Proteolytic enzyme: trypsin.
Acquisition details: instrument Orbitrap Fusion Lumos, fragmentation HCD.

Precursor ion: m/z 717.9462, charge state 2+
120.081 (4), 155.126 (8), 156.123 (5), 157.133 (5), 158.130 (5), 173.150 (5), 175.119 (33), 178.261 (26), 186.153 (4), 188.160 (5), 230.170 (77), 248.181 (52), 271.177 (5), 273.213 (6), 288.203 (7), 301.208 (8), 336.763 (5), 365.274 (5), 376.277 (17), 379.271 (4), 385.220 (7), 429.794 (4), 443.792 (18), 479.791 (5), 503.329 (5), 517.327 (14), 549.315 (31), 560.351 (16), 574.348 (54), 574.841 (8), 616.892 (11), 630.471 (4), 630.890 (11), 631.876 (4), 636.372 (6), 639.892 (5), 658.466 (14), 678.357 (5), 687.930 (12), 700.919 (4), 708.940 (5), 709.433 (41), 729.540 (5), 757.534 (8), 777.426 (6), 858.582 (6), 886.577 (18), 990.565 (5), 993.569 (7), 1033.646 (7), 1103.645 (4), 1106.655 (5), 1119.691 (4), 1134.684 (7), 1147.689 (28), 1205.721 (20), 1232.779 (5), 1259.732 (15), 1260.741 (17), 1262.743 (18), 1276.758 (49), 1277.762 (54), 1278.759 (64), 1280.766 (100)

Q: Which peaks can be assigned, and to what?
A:
175.12,y1+
288.20,y2+
549.32,y4+
678.36,y5+
777.43,y6+
1134.68,y7+
301.21,b1+
658.47,b2+
757.53,b3+
886.58,b4+
443.79,b4++
1033.65,b5+
517.33,b5++
1147.69,b6+
574.35,b6++
630.89,b7++
271.18,y2-NH3+
385.22,y3-NH3+
273.21,a1+
630.47,a2+
729.54,a3+
858.58,a4+
1119.69,a6+
708.94,precursor-H2O++
709.43,precursor-NH3++
120.08,F immonium
230.17,cleaved tag

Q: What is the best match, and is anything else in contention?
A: [TMT6plex]-AK[TMT6plex]VEFNIR
Estimated confidence: high